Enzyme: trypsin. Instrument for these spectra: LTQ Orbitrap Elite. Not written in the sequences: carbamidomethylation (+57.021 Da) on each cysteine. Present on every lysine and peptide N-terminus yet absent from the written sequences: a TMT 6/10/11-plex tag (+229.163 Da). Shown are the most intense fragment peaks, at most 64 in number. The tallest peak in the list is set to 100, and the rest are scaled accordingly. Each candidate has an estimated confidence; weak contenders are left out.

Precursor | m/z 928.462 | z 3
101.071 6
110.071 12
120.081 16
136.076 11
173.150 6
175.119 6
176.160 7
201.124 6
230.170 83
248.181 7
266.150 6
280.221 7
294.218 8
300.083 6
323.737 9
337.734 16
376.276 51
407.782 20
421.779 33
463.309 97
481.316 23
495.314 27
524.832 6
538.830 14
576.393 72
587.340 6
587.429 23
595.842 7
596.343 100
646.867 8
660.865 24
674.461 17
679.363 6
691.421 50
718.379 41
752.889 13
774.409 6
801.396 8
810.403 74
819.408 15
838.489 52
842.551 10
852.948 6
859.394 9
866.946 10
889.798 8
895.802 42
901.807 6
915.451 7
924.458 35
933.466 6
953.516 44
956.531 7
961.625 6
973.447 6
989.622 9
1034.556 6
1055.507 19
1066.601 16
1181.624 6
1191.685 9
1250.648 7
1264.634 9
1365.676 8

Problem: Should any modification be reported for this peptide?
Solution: Yes, it carries phosphorylation on S10.

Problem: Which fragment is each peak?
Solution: y1 +K at 376.276, y2 +S at 463.309, y3 +I at 576.393, y4 +D at 691.421, y5 +F at 838.489, y6 +D at 953.516, y7 +L at 1066.601, y8 +D at 1181.624, b1 +K at 587.429, b1++ at 294.218, b2 +S at 674.461, b2++ at 337.734, b4 +PA at 842.551, b4++ at 421.779, b5 +F at 989.622, b5++ at 495.314, b6++ +S at 538.830, b7 +D at 1191.685, b7++ at 596.343, b8++ +E at 660.865, b9++ +D at 718.379, b11++ +S(ph)D at 859.394, b13++ +LD at 973.447, y9-H3PO4 at 1250.648, y10-H3PO4 at 1365.676, b7-H2O++ at 587.340, b10-H3PO4++ at 752.889, b11-H3PO4++ at 810.403, b12-H3PO4++ at 866.946, b13-H3PO4++ at 924.458, b15-H3PO4++ at 1055.507, a5 at 961.625, prec-H3PO4+++ at 895.802, int. IS at 201.124, Imm-F at 120.081, tag ion at 230.170

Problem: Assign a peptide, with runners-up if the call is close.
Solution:
1) KSPAFSDEDS(ph)DLDFDISK (confidence 99%)

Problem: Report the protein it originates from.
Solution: U3 small nucleolar ribonucleoprotein protein MPP10 (Mphosph10, A6JBL1), residues 163 to 180 (shared; other genes: 1).

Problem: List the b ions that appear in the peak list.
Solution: b1, b2, b4, b5, b6, b7, b8, b9, b11 and b13.

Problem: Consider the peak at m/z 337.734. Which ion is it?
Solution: m/z 337.734 corresponds to b2++, i.e. the first 2 residues (KS), charge 2+.

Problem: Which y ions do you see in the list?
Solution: y1, y2, y3, y4, y5, y6, y7 and y8.